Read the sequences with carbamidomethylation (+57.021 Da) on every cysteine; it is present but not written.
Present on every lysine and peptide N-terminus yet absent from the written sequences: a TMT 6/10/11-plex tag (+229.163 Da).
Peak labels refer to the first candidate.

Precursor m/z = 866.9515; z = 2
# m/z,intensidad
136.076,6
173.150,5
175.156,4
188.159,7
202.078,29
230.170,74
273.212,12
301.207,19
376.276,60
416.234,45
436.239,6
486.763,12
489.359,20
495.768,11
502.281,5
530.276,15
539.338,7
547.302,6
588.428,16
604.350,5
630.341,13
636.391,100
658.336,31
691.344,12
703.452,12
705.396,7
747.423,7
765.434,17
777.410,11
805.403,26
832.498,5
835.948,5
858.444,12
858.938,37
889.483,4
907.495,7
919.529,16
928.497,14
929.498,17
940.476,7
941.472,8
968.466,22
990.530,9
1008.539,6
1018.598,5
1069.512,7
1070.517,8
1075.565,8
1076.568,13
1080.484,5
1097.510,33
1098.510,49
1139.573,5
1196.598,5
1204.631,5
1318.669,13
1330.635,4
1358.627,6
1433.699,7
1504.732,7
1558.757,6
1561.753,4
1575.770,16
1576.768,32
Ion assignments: 636.39 = y3, 230.17 = intact tag, 376.28 = y1, 416.23 = b2, 1097.51 = b7, 658.34 = b4, 805.40 = b5, 968.47 = b6, 301.21 = b1, 765.43 = y4, 530.28 = b3, 928.50 = y5, 630.34 = a4, 273.21 = a1, 858.44 = p-17^2+, 777.41 = a5, 1075.57 = y6, 1070.52 = a7 iso1, 941.47 = a6 iso1, 940.48 = a6, 539.34 = y2, 747.42 = y4-18, 1069.51 = a7, 136.08 = Imm-Y, 502.28 = a3, 1080.48 = b7-17
Candidate: ADNQFYEPYK (0.99)
Modifications: only the fixed ones; Mass error: +0.6 ppm; Intensity explained: 57%; Bond coverage: 9 of 9; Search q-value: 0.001; Measured neutral mass: 1731.888 Da; Residues whose order the peaks leave open: none

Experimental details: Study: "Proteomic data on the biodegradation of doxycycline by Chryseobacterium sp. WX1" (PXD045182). Sample: Chryseobacterium sp. P567. The sample: strain: WX1; material: cells; time: 24 h; medium: doxycycline degradation medium. The peptides result from digestion with trypsin. Mass spectrometer: Orbitrap Exploris 480. Fragmentation method: HCD.